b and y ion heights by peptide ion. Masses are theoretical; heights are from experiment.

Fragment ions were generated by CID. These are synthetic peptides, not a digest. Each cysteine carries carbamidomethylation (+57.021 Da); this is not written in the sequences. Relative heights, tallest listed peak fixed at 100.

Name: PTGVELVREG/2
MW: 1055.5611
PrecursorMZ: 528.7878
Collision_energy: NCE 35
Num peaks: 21
199.108 15 b2
205.082 2 y2
256.129 9 b3
287.171 1 y5^2
355.198 22 b4
361.183 26 y3
401.227 1 y7^2
426.751 17 b8^2
429.738 2 y8^2
460.251 32 y4
480.261 7 y9^2
484.240 26 b5
491.272 22 b9^2
573.336 37 y5
597.324 15 b6
696.393 11 b7
702.378 100 y6
801.446 12 y7
852.494 5 b8
858.468 95 y8
959.516 30 y9

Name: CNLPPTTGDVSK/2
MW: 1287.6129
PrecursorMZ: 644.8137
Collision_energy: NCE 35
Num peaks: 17
234.145 1 y2
275.081 18 b2
333.213 2 y3
388.165 38 b3
451.235 5 y9^2
485.218 2 b4
505.262 5 y5
507.777 4 y10^2
606.309 18 y6
683.318 6 b6
784.366 4 b7
804.410 8 y8
901.463 100 y9
956.414 2 b9
1014.547 10 y10
1055.483 3 b10
1142.515 2 b11

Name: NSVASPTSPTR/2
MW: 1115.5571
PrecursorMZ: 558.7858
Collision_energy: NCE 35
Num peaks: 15
202.082 8 b2
301.151 43 b3
372.188 18 b4
373.219 11 y3
408.714 1 y8^2
458.248 6 y9^2
459.220 16 b5
460.251 6 y4
501.764 4 y10^2
657.320 2 b7
658.352 57 y6
744.352 3 b8
745.384 56 y7
816.421 100 y8
915.489 24 y9

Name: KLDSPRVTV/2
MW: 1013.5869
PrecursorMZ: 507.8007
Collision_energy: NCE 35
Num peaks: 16
219.134 2 y2
242.186 8 b2
329.698 3 y6^2
349.203 2 b6^2
357.213 27 b3
398.737 2 b7^2
444.245 4 b4
449.261 17 b8^2
474.303 2 y4
571.356 23 y5
658.388 74 y6
697.399 2 b6
773.415 100 y7
796.468 1 b7
886.499 82 y8
897.515 3 b8

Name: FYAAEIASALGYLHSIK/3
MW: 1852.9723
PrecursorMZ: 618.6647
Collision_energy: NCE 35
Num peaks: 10
311.139 10 b2
382.176 3 b3
544.809 1 y10^2
580.327 2 y11^2
636.869 4 y12^2
701.390 5 y13^2
736.909 15 y14^2
772.428 100 y15^2
817.457 3 y7
854.441 16 b16^2

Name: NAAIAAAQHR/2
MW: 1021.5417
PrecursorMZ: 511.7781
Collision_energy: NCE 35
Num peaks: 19
175.119 10 y1
186.087 19 b2
257.124 35 b3
312.178 10 y2
327.178 8 y6^2
370.208 20 b4
383.720 10 y7^2
419.238 47 y8^2
424.722 10 b9^2
440.236 16 y3
441.246 17 b5
454.757 15 y9^2
582.311 41 y5
583.320 15 b7
653.348 100 y6
711.378 4 b8
766.432 45 y7
837.469 10 y8
848.437 9 b9

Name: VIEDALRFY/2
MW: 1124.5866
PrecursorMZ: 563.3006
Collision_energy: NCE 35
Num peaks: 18
182.081 8 y1
213.160 18 b2
329.150 51 y2
342.202 6 b3
399.229 11 b7^2
457.229 12 b4
472.764 11 b8^2
485.251 34 y3
513.766 5 y8^2
528.266 16 b5
598.335 27 y4
641.350 16 b6
669.372 11 y5
784.399 29 y6
797.452 81 b7
913.441 100 y7
944.520 40 b8
1026.526 3 y8